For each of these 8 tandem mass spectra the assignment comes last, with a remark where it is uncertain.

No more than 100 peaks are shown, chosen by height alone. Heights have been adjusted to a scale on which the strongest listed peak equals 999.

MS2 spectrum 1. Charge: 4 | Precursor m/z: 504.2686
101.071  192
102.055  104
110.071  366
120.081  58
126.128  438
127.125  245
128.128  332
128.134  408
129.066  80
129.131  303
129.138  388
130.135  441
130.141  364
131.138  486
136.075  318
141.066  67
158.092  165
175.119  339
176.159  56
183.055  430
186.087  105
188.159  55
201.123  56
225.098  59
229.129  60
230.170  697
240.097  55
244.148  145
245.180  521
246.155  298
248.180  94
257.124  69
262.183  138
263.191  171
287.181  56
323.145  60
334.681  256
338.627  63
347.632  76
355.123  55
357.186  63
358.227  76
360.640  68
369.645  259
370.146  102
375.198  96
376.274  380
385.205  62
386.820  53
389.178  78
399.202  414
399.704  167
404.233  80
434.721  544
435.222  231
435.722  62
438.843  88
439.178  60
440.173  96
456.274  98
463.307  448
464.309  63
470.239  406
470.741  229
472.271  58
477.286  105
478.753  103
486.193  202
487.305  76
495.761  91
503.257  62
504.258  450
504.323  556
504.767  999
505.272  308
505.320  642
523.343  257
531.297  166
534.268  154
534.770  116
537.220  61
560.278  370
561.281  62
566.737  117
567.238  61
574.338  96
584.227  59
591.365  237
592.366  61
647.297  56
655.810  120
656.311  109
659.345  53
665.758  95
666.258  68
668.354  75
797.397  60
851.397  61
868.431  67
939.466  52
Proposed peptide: [+229.1629]-TAEHEAAQQDLQSK[+229.1629]
Conf.: confident
Also possible: -
Bonds covered: 10 of 13; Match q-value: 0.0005; Measured neutral mass: 2013.045 Da; Residues whose order the peaks leave open: T1-E3, Q9-D10
Fragment assignments:
101.071 immonium Q
102.055 immonium E
110.071 immonium H
126.128 tag reporter
127.125 tag reporter
128.128 tag reporter
128.134 tag reporter
129.131 tag reporter
129.138 tag reporter
130.135 tag reporter
130.141 tag reporter
131.138 tag reporter
230.170 whole tag
287.181 y3-H2O++
334.681 b4++
376.274 y1+
399.202 b5++
399.704 b5++ isotope
434.721 b6++
435.222 b6++ isotope
435.722 b6++ 2nd isotope
463.307 y2+
464.309 y2+ isotope
470.239 b7++
470.741 b7++ isotope
531.297 b3+
534.268 b8++
534.770 b8++ isotope
574.338 y3-NH3+
591.365 y3+
592.366 y3+ isotope
647.297 b10-NH3++
655.810 b10++
656.311 b10++ isotope
668.354 b4+
797.397 b5+
868.431 b6+
939.466 b7+

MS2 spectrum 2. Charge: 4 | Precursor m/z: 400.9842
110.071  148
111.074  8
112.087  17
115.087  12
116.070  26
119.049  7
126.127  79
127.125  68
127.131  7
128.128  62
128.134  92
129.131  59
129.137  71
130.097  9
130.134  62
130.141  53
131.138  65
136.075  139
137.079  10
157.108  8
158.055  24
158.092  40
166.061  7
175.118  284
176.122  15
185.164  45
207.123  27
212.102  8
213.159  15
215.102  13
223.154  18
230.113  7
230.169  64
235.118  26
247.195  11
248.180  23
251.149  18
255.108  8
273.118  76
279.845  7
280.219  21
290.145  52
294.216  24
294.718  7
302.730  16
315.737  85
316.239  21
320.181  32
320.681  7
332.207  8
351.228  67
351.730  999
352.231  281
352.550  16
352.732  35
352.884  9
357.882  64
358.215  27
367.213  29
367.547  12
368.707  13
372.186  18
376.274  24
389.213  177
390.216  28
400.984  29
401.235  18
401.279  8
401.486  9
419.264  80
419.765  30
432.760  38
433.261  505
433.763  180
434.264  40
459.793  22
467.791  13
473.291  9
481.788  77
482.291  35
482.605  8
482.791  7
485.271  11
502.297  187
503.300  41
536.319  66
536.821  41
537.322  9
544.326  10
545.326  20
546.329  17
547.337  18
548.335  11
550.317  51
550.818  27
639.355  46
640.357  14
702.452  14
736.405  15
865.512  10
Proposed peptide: [+229.1629]-K[+229.1629]DYPHLVDR
Conf.: confident
Also possible: -
Bonds covered: 8 of 8; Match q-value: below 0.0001; Measured neutral mass: 1599.908 Da; Residues whose order the peaks leave open: none
Fragment assignments:
110.071 immonium H
111.074 immonium H isotope
112.087 immonium R-NH3
126.127 tag reporter
127.125 tag reporter
127.131 tag reporter
128.128 tag reporter
128.134 tag reporter
129.131 tag reporter
129.137 tag reporter
130.134 tag reporter
130.141 tag reporter
131.138 tag reporter
136.075 immonium Y
137.079 immonium Y isotope
157.108 y1-H2O+
158.092 y1-NH3+
175.118 y1+
176.122 y1+ isotope
185.164 int(LV-CO)
207.123 int(PH-CO)
213.159 int(LV)
215.102 int(VD)
223.154 int(HL-CO)
230.169 whole tag
235.118 int(PH)
251.149 int(HL)
273.118 y2-NH3+
290.145 y2+
294.216 b1++
294.718 b1++ isotope
320.181 y5++
320.681 y5++ isotope
351.730 b2++
352.231 b2++ isotope
352.732 b2++ 2nd isotope
367.213 b5+++
367.547 b5+++ isotope
368.707 y6++
372.186 y3-NH3+
389.213 y3+
390.216 y3+ isotope
400.984 precursor++++
401.235 precursor++++ isotope
401.486 precursor++++ 2nd isotope
433.261 b3++
433.763 b3++ isotope
434.264 b3++ 2nd isotope
481.788 b4++
482.291 b4++ isotope
482.791 b4++ 2nd isotope
485.271 y4-NH3+
502.297 y4+
503.300 y4+ isotope
550.317 b5++
550.818 b5++ isotope
639.355 y5+
640.357 y5+ isotope
702.452 b2+
736.405 y6+
865.512 b3+

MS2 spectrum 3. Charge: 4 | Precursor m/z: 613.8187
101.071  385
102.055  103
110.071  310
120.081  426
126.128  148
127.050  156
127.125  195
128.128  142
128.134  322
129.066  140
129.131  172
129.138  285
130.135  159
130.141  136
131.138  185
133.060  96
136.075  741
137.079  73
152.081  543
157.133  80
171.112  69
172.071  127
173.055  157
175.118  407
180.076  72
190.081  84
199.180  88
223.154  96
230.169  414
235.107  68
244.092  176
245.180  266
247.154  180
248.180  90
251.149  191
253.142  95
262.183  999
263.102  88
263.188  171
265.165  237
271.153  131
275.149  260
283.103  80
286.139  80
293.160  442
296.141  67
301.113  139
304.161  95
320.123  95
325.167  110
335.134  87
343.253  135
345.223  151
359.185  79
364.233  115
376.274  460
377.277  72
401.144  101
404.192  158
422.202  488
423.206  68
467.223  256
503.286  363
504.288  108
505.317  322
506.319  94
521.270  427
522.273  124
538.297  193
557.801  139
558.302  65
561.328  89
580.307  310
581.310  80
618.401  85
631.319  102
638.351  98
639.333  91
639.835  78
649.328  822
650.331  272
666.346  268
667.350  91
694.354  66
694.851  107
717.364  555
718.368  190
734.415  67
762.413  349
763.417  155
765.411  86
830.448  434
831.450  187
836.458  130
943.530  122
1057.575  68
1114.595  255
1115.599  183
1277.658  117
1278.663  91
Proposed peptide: [+42.0106]-HIEVQILGDQYGNILHLYER
Conf.: confident
Also possible: -
Bonds covered: 16 of 19; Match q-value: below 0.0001; Measured neutral mass: 2451.246 Da; Residues whose order the peaks leave open: L7-Q10
Fragment assignments:
101.071 immonium Q
102.055 immonium E
110.071 immonium H
126.128 tag reporter
127.125 tag reporter
128.128 tag reporter
128.134 tag reporter
129.131 tag reporter
129.138 tag reporter
130.135 tag reporter
130.141 tag reporter
131.138 tag reporter
136.075 immonium Y
137.079 immonium Y isotope
152.081 a1+
171.112 int(LG)
172.071 int(GN)
173.055 int(GD)
175.118 y1+
180.076 b1+
223.154 int(LH-CO)
244.092 int(DQ)
251.149 int(LH)
265.165 a2+
275.149 b2-H2O+
286.139 int(LGD)
293.160 b2+
301.113 int(GDQ)
304.161 y2+
325.167 b5++
335.134 int(YGN)
359.185 y5++
364.233 int(ILH)
404.192 b3-H2O+
422.202 b3+
423.206 b3+ isotope
467.223 y3+
521.270 b4+
522.273 b4+ isotope
557.801 y9++
558.302 y9++ isotope
580.307 y4+
581.310 y4+ isotope
631.319 b5-H2O+
639.333 y10++
639.835 y10++ isotope
649.328 b5+
650.331 b5+ isotope
694.354 y11-H2O++
694.851 y11-NH3++
717.364 y5+
718.368 y5+ isotope
734.415 a6+
762.413 b6+
763.417 b6+ isotope
830.448 y6+
831.450 y6+ isotope
943.530 y7+
1057.575 y8+
1114.595 y9+
1115.599 y9+ isotope
1277.658 y10+
1278.663 y10+ isotope

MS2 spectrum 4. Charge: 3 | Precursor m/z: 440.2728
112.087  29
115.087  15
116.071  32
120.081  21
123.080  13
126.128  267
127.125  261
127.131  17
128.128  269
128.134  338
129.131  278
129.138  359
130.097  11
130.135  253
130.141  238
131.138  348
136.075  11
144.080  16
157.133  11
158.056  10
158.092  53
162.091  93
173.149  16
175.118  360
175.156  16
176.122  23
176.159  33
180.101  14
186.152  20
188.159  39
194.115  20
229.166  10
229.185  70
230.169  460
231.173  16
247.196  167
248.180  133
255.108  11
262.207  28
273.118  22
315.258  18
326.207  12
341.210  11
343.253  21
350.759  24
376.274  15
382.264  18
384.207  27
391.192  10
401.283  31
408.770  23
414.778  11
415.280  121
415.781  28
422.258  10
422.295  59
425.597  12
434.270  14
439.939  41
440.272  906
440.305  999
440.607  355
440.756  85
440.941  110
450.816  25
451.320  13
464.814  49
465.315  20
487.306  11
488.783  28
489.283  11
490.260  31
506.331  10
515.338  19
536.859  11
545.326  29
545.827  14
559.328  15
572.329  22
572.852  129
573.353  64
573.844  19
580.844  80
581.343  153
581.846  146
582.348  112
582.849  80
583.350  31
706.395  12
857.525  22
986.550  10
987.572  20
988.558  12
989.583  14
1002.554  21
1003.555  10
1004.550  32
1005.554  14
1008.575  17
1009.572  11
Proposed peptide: [+229.1629]-LK[+229.1629]EVTDR
Conf.: confident
Also possible: -
Bonds covered: 6 of 6; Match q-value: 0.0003; Measured neutral mass: 1317.797 Da; Residues whose order the peaks leave open: none
Fragment assignments:
112.087 immonium R-NH3
126.128 tag reporter
127.125 tag reporter
127.131 tag reporter
128.128 tag reporter
128.134 tag reporter
129.131 tag reporter
129.138 tag reporter
130.135 tag reporter
130.141 tag reporter
131.138 tag reporter
158.092 y1-NH3+
175.118 y1+
176.122 y1+ isotope
230.169 whole tag
231.173 whole tag isotope
273.118 y2-NH3+
315.258 a1+
343.253 b1+
350.759 b2++
391.192 y3+
415.280 b3++
415.781 b3++ isotope
434.270 precursor-H2O+++
440.272 precursor+++
440.607 precursor+++ isotope
440.941 precursor+++ 2nd isotope
464.814 b4++
465.315 b4++ isotope
488.783 y6++
489.283 y6++ isotope
490.260 y4+
506.331 b5-H2O++
515.338 b5++
572.852 b6++
573.353 b6++ isotope

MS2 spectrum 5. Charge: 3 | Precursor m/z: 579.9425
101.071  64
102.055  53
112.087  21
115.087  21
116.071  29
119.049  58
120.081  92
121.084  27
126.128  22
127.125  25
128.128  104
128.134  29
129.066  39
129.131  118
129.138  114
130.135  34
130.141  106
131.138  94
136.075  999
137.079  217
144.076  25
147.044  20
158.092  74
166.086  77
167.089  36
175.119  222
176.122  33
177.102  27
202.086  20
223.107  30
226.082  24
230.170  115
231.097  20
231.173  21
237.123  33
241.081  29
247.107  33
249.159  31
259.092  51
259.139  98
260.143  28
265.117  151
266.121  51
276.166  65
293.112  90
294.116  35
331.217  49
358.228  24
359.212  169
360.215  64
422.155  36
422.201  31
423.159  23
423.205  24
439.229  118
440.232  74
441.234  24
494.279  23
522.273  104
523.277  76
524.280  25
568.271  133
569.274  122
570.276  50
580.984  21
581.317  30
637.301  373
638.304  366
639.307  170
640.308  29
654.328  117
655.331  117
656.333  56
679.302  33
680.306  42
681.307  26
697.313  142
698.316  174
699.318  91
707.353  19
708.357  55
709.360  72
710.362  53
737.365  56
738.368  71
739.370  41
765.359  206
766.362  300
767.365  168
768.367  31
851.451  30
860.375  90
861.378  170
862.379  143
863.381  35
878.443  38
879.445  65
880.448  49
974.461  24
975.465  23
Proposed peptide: [+229.1629]-EYDQLYEEYTR
Conf.: confident
Also possible: -
Bonds covered: 10 of 10; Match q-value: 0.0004; Measured neutral mass: 1736.806 Da; Residues whose order the peaks leave open: none
Fragment assignments:
101.071 immonium Q
102.055 immonium E
112.087 immonium R-NH3
126.128 tag reporter
127.125 tag reporter
128.128 tag reporter
128.134 tag reporter
129.131 tag reporter
129.138 tag reporter
130.135 tag reporter
130.141 tag reporter
131.138 tag reporter
136.075 immonium Y
137.079 immonium Y isotope
158.092 y1-NH3+
175.119 y1+
176.122 y1+ isotope
230.170 whole tag
231.097 int(EE-CO)
231.173 whole tag isotope
237.123 int(YT-CO)
241.081 int(EE-H2O)
247.107 int(YT-H2O)
259.092 int(EE)
259.139 y2-NH3+
260.143 y2-NH3+ isotope
265.117 int(YT)
266.121 int(YT) isotope
276.166 y2+
293.112 int(YE)
294.116 int(YE) isotope
331.217 a1+
359.212 b1+
360.215 b1+ isotope
422.155 int(YEE)
422.201 y3-NH3+
439.229 y3+
440.232 y3+ isotope
441.234 y3+ 2nd isotope
494.279 a2+
522.273 b2+
523.277 b2+ isotope
524.280 b2+ 2nd isotope
568.271 y4+
637.301 b3+
679.302 y5-H2O+
697.313 y5+
737.365 a4+
765.359 b4+
860.375 y6+
878.443 b5+

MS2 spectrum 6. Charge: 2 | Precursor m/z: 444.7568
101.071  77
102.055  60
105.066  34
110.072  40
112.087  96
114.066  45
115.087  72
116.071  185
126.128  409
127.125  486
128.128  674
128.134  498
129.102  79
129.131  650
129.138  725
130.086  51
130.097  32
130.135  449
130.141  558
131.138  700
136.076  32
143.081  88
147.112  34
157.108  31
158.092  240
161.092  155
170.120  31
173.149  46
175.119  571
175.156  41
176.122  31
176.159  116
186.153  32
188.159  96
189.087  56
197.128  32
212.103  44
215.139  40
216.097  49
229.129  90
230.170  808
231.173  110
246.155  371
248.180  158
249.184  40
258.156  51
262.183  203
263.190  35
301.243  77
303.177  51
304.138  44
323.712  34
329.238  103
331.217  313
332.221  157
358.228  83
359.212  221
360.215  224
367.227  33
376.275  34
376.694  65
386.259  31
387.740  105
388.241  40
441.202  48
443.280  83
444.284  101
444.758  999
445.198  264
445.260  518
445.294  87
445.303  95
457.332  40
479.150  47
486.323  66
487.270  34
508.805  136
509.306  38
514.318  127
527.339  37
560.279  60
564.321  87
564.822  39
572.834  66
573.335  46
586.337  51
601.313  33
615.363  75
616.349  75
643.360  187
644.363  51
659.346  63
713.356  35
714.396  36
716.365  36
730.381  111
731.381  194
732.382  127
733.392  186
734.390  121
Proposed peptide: [+229.1629]-GADLGAR
Conf.: likely
Also possible: -
Measured neutral mass: 887.499 Da
Fragment assignments:
112.087 immonium R-NH3
126.128 tag reporter
127.125 tag reporter
128.128 tag reporter
128.134 tag reporter
129.131 tag reporter
129.138 tag reporter
130.135 tag reporter
130.141 tag reporter
131.138 tag reporter
157.108 y1-H2O+
158.092 y1-NH3+
175.119 y1+
176.122 y1+ isotope
229.129 y2-NH3+
230.170 whole tag
231.173 whole tag isotope
246.155 y2+
303.177 y3+
358.228 b2+
444.758 precursor++
445.260 precursor++ isotope
586.337 b4+
615.363 a5+
643.360 b5+
644.363 b5+ isotope
714.396 b6+

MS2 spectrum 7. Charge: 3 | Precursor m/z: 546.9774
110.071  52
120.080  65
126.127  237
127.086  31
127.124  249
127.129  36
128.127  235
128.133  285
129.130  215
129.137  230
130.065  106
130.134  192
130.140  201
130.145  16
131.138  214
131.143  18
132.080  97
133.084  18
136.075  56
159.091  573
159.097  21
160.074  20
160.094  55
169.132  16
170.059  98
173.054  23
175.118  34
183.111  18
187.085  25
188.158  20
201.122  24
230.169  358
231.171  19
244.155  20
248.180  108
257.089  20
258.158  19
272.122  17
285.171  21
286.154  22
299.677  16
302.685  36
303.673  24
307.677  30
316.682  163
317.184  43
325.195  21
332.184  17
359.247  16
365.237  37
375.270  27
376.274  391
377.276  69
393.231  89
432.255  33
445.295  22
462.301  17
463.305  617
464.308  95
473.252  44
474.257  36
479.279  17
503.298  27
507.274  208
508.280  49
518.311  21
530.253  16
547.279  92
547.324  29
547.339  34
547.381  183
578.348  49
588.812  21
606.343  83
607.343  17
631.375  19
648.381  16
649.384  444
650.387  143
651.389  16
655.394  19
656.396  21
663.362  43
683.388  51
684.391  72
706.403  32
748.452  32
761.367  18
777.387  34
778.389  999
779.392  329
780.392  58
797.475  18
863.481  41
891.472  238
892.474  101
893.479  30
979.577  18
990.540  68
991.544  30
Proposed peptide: [+229.1629]-YNVGDLVWSK[+229.1629]
Conf.: confident
Also possible: -
Bonds covered: 9 of 9; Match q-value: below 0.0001; Measured neutral mass: 1637.910 Da; Residues whose order the peaks leave open: none
Fragment assignments:
126.127 tag reporter
127.124 tag reporter
127.129 tag reporter
128.127 tag reporter
128.133 tag reporter
129.130 tag reporter
129.137 tag reporter
130.134 tag reporter
130.140 tag reporter
130.145 tag reporter
131.138 tag reporter
131.143 tag reporter
136.075 immonium Y
159.091 immonium W
160.094 immonium W isotope
173.054 int(GD)
230.169 whole tag
231.171 whole tag isotope
258.158 int(VW-CO)
272.122 int(VGD)
286.154 int(VW)
316.682 y3-NH3++
317.184 y3-NH3++ isotope
325.195 y3++
359.247 y1-NH3+
365.237 a1+
376.274 y1+
377.276 y1+ isotope
393.231 b1+
445.295 y2-H2O+
463.305 y2+
464.308 y2+ isotope
479.279 a2+
507.274 b2+
508.280 b2+ isotope
578.348 a3+
606.343 b3+
607.343 b3+ isotope
631.375 y3-H2O+
649.384 y3+
650.387 y3+ isotope
651.389 y3+ 2nd isotope
663.362 b4+
748.452 y4+
761.367 b5-NH3+
778.389 b5+
779.392 b5+ isotope
780.392 b5+ 2nd isotope
863.481 a6+
891.472 b6+
892.474 b6+ isotope
893.479 b6+ 2nd isotope
990.540 b7+
991.544 b7+ isotope

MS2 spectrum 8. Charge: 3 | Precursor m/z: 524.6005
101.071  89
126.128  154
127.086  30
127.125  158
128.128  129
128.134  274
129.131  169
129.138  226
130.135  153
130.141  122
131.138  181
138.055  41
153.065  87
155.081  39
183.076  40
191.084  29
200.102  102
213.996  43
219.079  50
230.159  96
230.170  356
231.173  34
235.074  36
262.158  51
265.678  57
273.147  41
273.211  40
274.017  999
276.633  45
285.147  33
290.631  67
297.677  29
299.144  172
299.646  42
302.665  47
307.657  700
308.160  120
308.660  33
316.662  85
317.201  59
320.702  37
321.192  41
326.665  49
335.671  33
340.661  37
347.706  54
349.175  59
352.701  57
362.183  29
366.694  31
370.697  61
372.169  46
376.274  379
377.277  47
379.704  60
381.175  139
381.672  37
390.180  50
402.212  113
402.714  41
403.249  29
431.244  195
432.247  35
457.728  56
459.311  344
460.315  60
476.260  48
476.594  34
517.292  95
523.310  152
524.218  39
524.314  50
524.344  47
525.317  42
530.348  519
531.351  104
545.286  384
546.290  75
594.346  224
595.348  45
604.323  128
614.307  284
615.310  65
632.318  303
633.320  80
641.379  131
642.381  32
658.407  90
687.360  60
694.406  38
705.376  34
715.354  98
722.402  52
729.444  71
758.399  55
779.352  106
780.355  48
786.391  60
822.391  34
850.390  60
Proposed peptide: [+229.1629]-SNNSM[+15.9949]AQAM[+15.9949]K[+229.1629]
Conf.: confident
Also possible: -
Bonds covered: 9 of 9; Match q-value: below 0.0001; Measured neutral mass: 1570.780 Da; Residues whose order the peaks leave open: none
Fragment assignments:
101.071 immonium Q
126.128 tag reporter
127.125 tag reporter
128.128 tag reporter
128.134 tag reporter
129.131 tag reporter
129.138 tag reporter
130.135 tag reporter
130.141 tag reporter
131.138 tag reporter
230.159 y2-CH4SO++
230.170 whole tag
231.173 whole tag isotope
262.158 y2++
265.678 y3-CH4SO++
297.677 y3++
317.201 b1+
376.274 y1+
377.277 y1+ isotope
403.249 a2+
431.244 b2+
432.247 b2+ isotope
459.311 y2-CH4SO+
460.315 y2-CH4SO+ isotope
517.292 a3+
530.348 y3-CH4SO+
531.351 y3-CH4SO+ isotope
545.286 b3+
546.290 b3+ isotope
594.346 y3+
595.348 y3+ isotope
604.323 a4+
614.307 b4-H2O+
615.310 b4-H2O+ isotope
632.318 b4+
633.320 b4+ isotope
658.407 y4-CH4SO+
705.376 y4-NH3+
715.354 b5-CH4SO+
722.402 y4+
729.444 y5-CH4SO+
779.352 b5+
780.355 b5+ isotope
786.391 precursor++
822.391 a6+
850.390 b6+

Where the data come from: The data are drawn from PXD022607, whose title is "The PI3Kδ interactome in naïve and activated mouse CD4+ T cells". The specimen is from Mus musculus. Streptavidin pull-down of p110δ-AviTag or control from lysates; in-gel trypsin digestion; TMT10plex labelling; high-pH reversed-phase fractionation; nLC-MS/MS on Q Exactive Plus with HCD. Conditions of this sample: material: CD4+ T cell blasts; extract: streptavidin affinity purification; mixed: p110δ-AviTag vs control pull-down, unstimulated vs TCR-stimulated. The protease here was trypsin. Run on Q Exactive Plus, fragmented with HCD.